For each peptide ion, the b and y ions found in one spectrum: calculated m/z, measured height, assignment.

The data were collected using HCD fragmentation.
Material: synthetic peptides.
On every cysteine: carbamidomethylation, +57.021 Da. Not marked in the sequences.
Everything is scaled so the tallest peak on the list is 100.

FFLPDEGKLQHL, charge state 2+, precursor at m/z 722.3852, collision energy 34
132.102	3	y1
269.161	23	y2
295.144	100	b2
397.219	6	y3
408.228	4	b3
412.735	2	y7++
470.248	4	y8++
510.303	8	y4
518.775	45	y9++
575.317	8	y10++
638.398	3	y5
695.420	11	y6
824.462	13	y7
939.489	12	y8
1036.542	52	y9
1149.626	6	y10

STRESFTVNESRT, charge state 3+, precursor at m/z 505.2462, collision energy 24
120.066	1	y1
276.167	2	y2
303.646	13	y5++
345.188	2	b3
353.180	10	y6++
354.669	2	b6++
363.199	25	y3
403.704	3	y7++
405.193	16	b7++
454.727	5	b8++
474.231	4	b4
492.241	26	y4
511.749	3	b9++
561.263	5	b5
576.270	3	b10++
606.284	100	y5
663.326	1	y11++
697.837	2	b12++
705.353	16	y6
708.331	16	b6
806.400	4	y7
809.379	34	b7
908.447	9	b8

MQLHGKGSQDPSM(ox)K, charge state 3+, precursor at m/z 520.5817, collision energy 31
147.113	8	y1
239.620	3	y4++
260.106	75	b2
294.148	7	y2
348.187	2	b6++
373.190	12	b3
381.180	5	y3
420.213	3	b8++
478.233	100	y4
484.243	5	b9++
497.237	3	y9++
510.249	9	b4
525.748	22	y10++
541.756	64	b10++
567.271	2	b5
593.260	9	y5
594.277	68	y11++
633.798	13	b12++
650.819	70	y12++
695.366	2	b6
707.316	5	b13++
714.849	14	y13++
721.319	3	y6
808.351	2	y7
839.419	2	b8
865.372	9	y8
993.467	2	y9
1050.488	9	y10
1082.505	3	b10

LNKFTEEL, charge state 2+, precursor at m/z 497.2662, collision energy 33
132.102	100	y1
228.134	18	b2
261.145	8	y2
356.229	12	b3
367.198	3	b6++
431.719	1	b7++
503.298	23	b4
604.345	11	b5
638.303	5	y5
733.388	18	b6
766.398	30	y6
862.430	20	b7
880.441	33	y7

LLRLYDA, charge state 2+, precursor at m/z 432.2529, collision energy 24
205.082	78	y2
227.175	22	b2
330.216	6	b5++
368.145	8	y3
383.277	18	b3
387.729	100	b6++
481.229	3	y4
496.361	20	b4
637.330	75	y5
659.424	91	b5
750.414	41	y6
774.451	83	b6

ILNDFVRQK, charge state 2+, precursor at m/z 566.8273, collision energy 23
147.113	7	y1
227.175	36	b2
275.171	5	y2
339.208	1	y5++
341.218	8	b3
431.272	15	y3
453.743	66	y7++
456.245	14	b4
493.775	2	b8++
510.285	57	y8++
530.341	13	y4
603.314	4	b5
677.409	26	y5
792.436	21	y6
858.483	7	b7
906.479	100	y7
986.542	8	b8
1019.563	14	y8

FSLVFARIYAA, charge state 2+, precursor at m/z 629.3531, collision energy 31
161.092	11	y2
235.108	28	b2
324.155	3	y3
348.192	14	b3
411.237	5	b7++
447.260	4	b4
593.341	7	y5
664.378	20	y6
811.446	100	y7
821.467	9	b7
910.515	48	y8
934.551	12	b8
1023.599	20	y9
1097.614	7	b9
1110.631	13	y10

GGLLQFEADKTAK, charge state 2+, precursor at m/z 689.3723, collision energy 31
147.113	11	y1
218.150	9	y2
228.134	100	b3
319.198	12	y3
341.218	30	b4
447.293	22	y4
455.237	2	y8++
469.277	8	b5
519.267	11	y9++
562.320	10	y5
575.809	29	y10++
616.345	4	b6
632.351	6	y11++
633.357	22	y6
660.862	3	y12++
745.388	4	b7
762.399	33	y7
816.425	1	b8
909.468	77	y8
931.452	2	b9
1037.526	40	y9
1150.610	10	y10
1160.595	3	b11
1231.632	3	b12